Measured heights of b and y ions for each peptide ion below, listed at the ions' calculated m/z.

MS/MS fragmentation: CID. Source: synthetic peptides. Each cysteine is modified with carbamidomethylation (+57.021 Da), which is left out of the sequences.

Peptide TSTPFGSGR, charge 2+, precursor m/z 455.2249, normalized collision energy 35
808.395; I=1 <y8>
735.331; I=2 <b8>
721.363; I=28 <y7>
678.309; I=1 <b7>
620.315; I=100 <y6>
591.277; I=1 <b6>
534.256; I=2 <b5>
523.262; I=5 <y5>
404.701; I=1 <y8²⁺>
387.187; I=1 <b4>
376.194; I=6 <y4>
361.185; I=56 <y7²⁺>
319.172; I=1 <y3>
310.661; I=25 <y6²⁺>
290.135; I=7 <b3>
262.135; I=3 <y5²⁺>
232.140; I=2 <y2>
189.087; I=7 <b2>
175.119; I=4 <y1>

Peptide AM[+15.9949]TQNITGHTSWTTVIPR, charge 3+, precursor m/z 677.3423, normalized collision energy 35
1582.834; I=1 <y14>
1546.695; I=1 <b14>
1445.648; I=1 <b13>
1355.707; I=1 <y12>
1344.600; I=2 <b12>
1254.659; I=1 <y11>
1197.637; I=2 <y10>
1158.521; I=7 <b11>
1071.489; I=2 <b10>
1060.579; I=16 <y9>
970.441; I=3 <b9>
959.531; I=25 <y8>
928.454; I=3 <b17²⁺>
872.499; I=59 <y7>
833.382; I=3 <b8>
823.386; I=37 <b15²⁺>
791.920; I=73 <y14²⁺>
776.361; I=20 <b7>
734.899; I=33 <y13²⁺>
723.328; I=35 <b13²⁺>
686.420; I=100 <y6>
678.357; I=1 <y12²⁺>
672.804; I=1 <b12²⁺>
627.833; I=54 <y11²⁺>
599.322; I=57 <y10²⁺>
585.372; I=88 <y5>
579.764; I=22 <b11²⁺>
562.229; I=25 <b5>
536.248; I=10 <b10²⁺>
530.793; I=1 <y9²⁺>
485.724; I=20 <b9²⁺>
484.324; I=62 <y4>
480.269; I=1 <y8²⁺>
448.186; I=4 <b4>
436.753; I=10 <y7²⁺>
385.256; I=52 <y3>
343.713; I=2 <y6²⁺>
320.127; I=10 <b3>
293.190; I=2 <y5²⁺>
272.172; I=27 <y2>
219.080; I=15 <b2>

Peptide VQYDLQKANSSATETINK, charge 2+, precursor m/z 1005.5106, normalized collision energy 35
1749.865; I=3 <b16>
1636.781; I=5 <b15>
1619.823; I=10 <y15>
1535.734; I=8 <b14>
1504.797; I=15 <y14>
1406.691; I=4 <b13>
1391.713; I=20 <y13>
1305.643; I=9 <b12>
1263.654; I=49 <y12>
1234.606; I=7 <b11>
1147.574; I=9 <b10>
1135.559; I=100 <y11>
1064.522; I=52 <y10>
1060.542; I=27 <b9>
950.479; I=44 <y9>
946.499; I=43 <b8>
932.458; I=11 <b17²⁺>
891.947; I=18 <y16²⁺>
875.462; I=26 <b7>
875.436; I=26 <b16²⁺>
863.447; I=27 <y8>
810.415; I=21 <y15²⁺>
776.415; I=17 <y7>
768.370; I=2 <b14²⁺>
747.367; I=35 <b6>
705.378; I=27 <y6>
703.849; I=2 <b13²⁺>
696.360; I=8 <y13²⁺>
653.325; I=6 <b12²⁺>
632.331; I=12 <y12²⁺>
619.309; I=20 <b5>
604.330; I=15 <y5>
574.291; I=10 <b10²⁺>
568.283; I=2 <y11²⁺>
530.775; I=1 <b9²⁺>
506.225; I=13 <b4>
475.287; I=36 <y4>
391.198; I=8 <b3>
374.240; I=14 <y3>

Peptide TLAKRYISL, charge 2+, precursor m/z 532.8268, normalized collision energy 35
963.599; I=1 <y8>
933.552; I=2 <b8>
850.515; I=97 <y7>
846.520; I=28 <b7>
779.477; I=26 <y6>
733.436; I=8 <b6>
651.382; I=22 <y5>
570.372; I=8 <b5>
495.281; I=1 <y4>
482.303; I=23 <y8²⁺>
467.279; I=24 <b8²⁺>
425.761; I=100 <y7²⁺>
423.763; I=32 <b7²⁺>
414.271; I=1 <b4>
390.242; I=6 <y6²⁺>
367.221; I=3 <b6²⁺>
332.218; I=1 <y3>
326.195; I=1 <y5²⁺>
286.176; I=5 <b3>
285.690; I=1 <b5²⁺>
219.134; I=17 <y2>
215.139; I=31 <b2>

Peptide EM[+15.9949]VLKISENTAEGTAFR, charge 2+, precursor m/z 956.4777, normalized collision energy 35
1737.836; I=3 <b16>
1635.870; I=2 <y15>
1590.768; I=1 <b15>
1536.802; I=6 <y14>
1519.731; I=3 <b14>
1423.718; I=25 <y13>
1418.683; I=1 <b13>
1361.662; I=7 <b12>
1295.623; I=66 <y12>
1232.619; I=2 <b11>
1182.539; I=100 <y11>
1161.582; I=2 <b10>
1095.506; I=17 <y10>
1060.534; I=2 <b9>
966.464; I=23 <y9>
946.491; I=4 <b8>
869.422; I=1 <b16²⁺>
852.421; I=9 <y8>
818.439; I=13 <y15²⁺>
817.449; I=4 <b7>
795.888; I=1 <b15²⁺>
768.904; I=17 <y14²⁺>
760.369; I=2 <b14²⁺>
751.373; I=10 <y7>
730.417; I=18 <b6>
712.362; I=25 <y13²⁺>
709.845; I=1 <b13²⁺>
681.334; I=3 <b12²⁺>
680.336; I=10 <y6>
648.315; I=15 <y12²⁺>
617.333; I=2 <b5>
581.295; I=1 <b10²⁺>
551.294; I=23 <y5>
548.257; I=1 <y10²⁺>
494.272; I=2 <y4>
489.238; I=6 <b4>
483.736; I=1 <y9²⁺>
426.714; I=2 <y8²⁺>
393.224; I=3 <y3>
376.154; I=7 <b3>
322.187; I=1 <y2>
277.085; I=1 <b2>

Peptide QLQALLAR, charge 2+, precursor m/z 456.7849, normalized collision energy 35
784.504; I=1 <y7>
738.451; I=2 <b7>
671.420; I=28 <y6>
667.414; I=3 <b6>
554.330; I=4 <b5>
543.361; I=38 <y5>
472.324; I=31 <y4>
441.246; I=3 <b4>
392.756; I=1 <y7²⁺>
370.208; I=5 <b3>
359.240; I=100 <y3>
336.214; I=9 <y6²⁺>
272.184; I=1 <y5²⁺>
246.156; I=49 <y2>
242.150; I=9 <b2>
236.666; I=1 <y4²⁺>
175.119; I=6 <y1>

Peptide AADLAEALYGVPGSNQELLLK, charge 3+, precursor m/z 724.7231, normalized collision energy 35
1417.769; I=1 <y13>
1254.705; I=1 <y12>
1228.621; I=1 <b13>
1171.599; I=1 <b12>
1098.615; I=41 <y10>
1074.547; I=45 <b11>
1051.062; I=1 <y20²⁺>
1015.544; I=2 <y19²⁺>
1001.563; I=4 <y9>
975.478; I=25 <b10>
958.030; I=4 <y18²⁺>
944.541; I=1 <y8>
918.457; I=11 <b9>
901.488; I=6 <y17²⁺>
865.970; I=4 <y16²⁺>
857.509; I=5 <y7>
801.448; I=10 <y15²⁺>
765.930; I=10 <y14²⁺>
755.393; I=17 <b8>
743.466; I=3 <y6>
709.388; I=59 <y13²⁺>
642.309; I=11 <b7>
627.856; I=8 <y12²⁺>
615.408; I=5 <y5>
599.346; I=5 <y11²⁺>
571.272; I=10 <b6>
549.811; I=100 <y10²⁺>
501.285; I=1 <y9²⁺>
486.365; I=2 <y4>
442.230; I=4 <b5>
429.258; I=1 <y7²⁺>
373.281; I=2 <y3>
372.237; I=1 <y6²⁺>
371.193; I=2 <b4>
308.207; I=1 <y5²⁺>
260.197; I=2 <y2>
258.108; I=4 <b3>

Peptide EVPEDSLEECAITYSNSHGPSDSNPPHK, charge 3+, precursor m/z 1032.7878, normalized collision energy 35
1724.762; I=1 <y16>
1723.737; I=1 <b15>
1636.705; I=3 <b14>
1484.157; I=4 <y27²⁺>
1475.625; I=10 <b27²⁺>
1473.641; I=3 <b13>
1460.651; I=2 <y14>
1407.096; I=2 <b26²⁺>
1386.096; I=16 <y25²⁺>
1373.619; I=5 <y13>
1372.594; I=11 <b12>
1321.575; I=54 <y24²⁺>
1310.043; I=8 <b24²⁺>
1264.061; I=71 <y23²⁺>
1253.022; I=9 <b23²⁺>
1220.545; I=45 <y22²⁺>
1209.505; I=5 <b22²⁺>
1188.473; I=6 <b10>
1172.544; I=7 <y11>
1164.003; I=100 <y21²⁺>
1151.992; I=9 <b21²⁺>
1108.476; I=1 <b20²⁺>
1099.482; I=60 <y20²⁺>
1059.950; I=3 <b19²⁺>
1035.485; I=6 <y10>
978.464; I=26 <y9>
954.945; I=14 <y18²⁺>
919.427; I=24 <y17²⁺>
899.399; I=18 <b8>
881.411; I=11 <y8>
862.885; I=75 <y16²⁺>
812.361; I=29 <y15²⁺>
794.379; I=6 <y7>
770.357; I=13 <b7>
730.829; I=24 <y14²⁺>
687.313; I=11 <y13²⁺>
679.352; I=14 <y6>
657.273; I=5 <b6>
630.292; I=5 <y12²⁺>
592.320; I=4 <y5>
586.776; I=4 <y11²⁺>
570.241; I=5 <b5>
478.277; I=14 <y4>
455.214; I=3 <b4>
441.209; I=3 <y8²⁺>
381.224; I=1 <y3>
340.180; I=4 <y6²⁺>
326.171; I=1 <b3>

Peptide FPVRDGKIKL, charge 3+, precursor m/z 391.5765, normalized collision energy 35
928.594; I=1 <y8>
913.525; I=1 <b8>
829.525; I=1 <y7>
800.441; I=1 <b7>
673.424; I=1 <y6>
672.346; I=1 <b6>
615.325; I=13 <b5>
558.397; I=25 <y5>
521.314; I=68 <b9²⁺>
513.327; I=100 <y9²⁺>
501.376; I=3 <y4>
500.298; I=2 <b4>
464.801; I=45 <y8²⁺>
457.266; I=7 <b8²⁺>
415.266; I=5 <y7²⁺>
400.724; I=1 <b7²⁺>
373.281; I=39 <y3>
344.197; I=4 <b3>
336.677; I=11 <b6²⁺>
308.166; I=40 <b5²⁺>
279.702; I=35 <y5²⁺>
260.197; I=9 <y2>
250.653; I=5 <b4²⁺>
245.128; I=7 <b2>
187.144; I=2 <y3²⁺>
132.102; I=14 <y1>

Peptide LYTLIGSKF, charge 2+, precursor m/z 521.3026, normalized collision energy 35
928.514; I=4 <y8>
876.519; I=99 <b8>
765.451; I=94 <y7>
748.424; I=17 <b7>
664.403; I=18 <y6>
661.392; I=7 <b6>
604.370; I=55 <b5>
551.319; I=37 <y5>
491.286; I=19 <b4>
438.235; I=100 <y4>
383.229; I=2 <y7²⁺>
381.213; I=10 <y3>
378.202; I=18 <b3>
294.181; I=8 <y2>
277.155; I=34 <b2>
276.163; I=1 <y5²⁺>
166.086; I=33 <y1>

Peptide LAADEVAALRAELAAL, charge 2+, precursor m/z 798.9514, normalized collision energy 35
1465.801; I=1 <b15>
1412.774; I=1 <y14>
1394.764; I=3 <b14>
1341.737; I=1 <y13>
1323.727; I=14 <b13>
1226.710; I=1 <y12>
1210.643; I=19 <b12>
1097.668; I=3 <y11>
1081.600; I=8 <b11>
1010.563; I=10 <b10>
998.599; I=9 <y10>
927.562; I=8 <y9>
856.525; I=7 <y8>
854.462; I=10 <b9>
743.441; I=17 <y7>
742.409; I=7 <y15²⁺>
741.378; I=6 <b8>
733.404; I=100 <b15²⁺>
697.886; I=69 <b14²⁺>
671.372; I=3 <y13²⁺>
670.341; I=4 <b7>
662.367; I=35 <b13²⁺>
613.859; I=1 <y12²⁺>
605.825; I=20 <b12²⁺>
599.304; I=4 <b6>
587.340; I=3 <y6>
549.338; I=2 <y11²⁺>
541.304; I=3 <b11²⁺>
516.303; I=2 <y5>
505.785; I=2 <b10²⁺>
500.235; I=1 <b5>
464.285; I=1 <y9²⁺>
387.260; I=6 <y4>
371.193; I=1 <b4>
274.176; I=2 <y3>
256.166; I=1 <b3>

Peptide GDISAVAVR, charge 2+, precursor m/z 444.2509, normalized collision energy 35
715.446; I=7 <y7>
713.383; I=17 <b8>
614.314; I=13 <b7>
602.362; I=100 <y6>
543.277; I=64 <b6>
515.330; I=98 <y5>
444.209; I=1 <b5>
415.740; I=2 <y8²⁺>
373.172; I=64 <b4>
358.227; I=78 <y7²⁺>
345.224; I=85 <y3>
286.140; I=23 <b3>
274.187; I=20 <y2>
258.169; I=9 <y5²⁺>
175.119; I=30 <y1>
173.056; I=4 <b2>

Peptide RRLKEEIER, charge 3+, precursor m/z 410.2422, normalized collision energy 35
925.558; I=4 <b7>
916.510; I=2 <y7>
812.474; I=4 <b6>
803.426; I=5 <y6>
683.431; I=2 <b5>
675.331; I=5 <y5>
554.389; I=3 <b4>
546.288; I=20 <y4>
536.809; I=21 <y8²⁺>
527.804; I=100 <b8²⁺>
463.283; I=25 <b7²⁺>
458.759; I=32 <y7²⁺>
426.294; I=27 <b3>
417.246; I=22 <y3>
342.219; I=19 <b5²⁺>
338.169; I=11 <y5²⁺>
304.162; I=14 <y2>
277.698; I=19 <b4²⁺>
213.650; I=1 <b3²⁺>
209.126; I=4 <y3²⁺>
175.119; I=72 <y1>
157.108; I=5 <b2²⁺>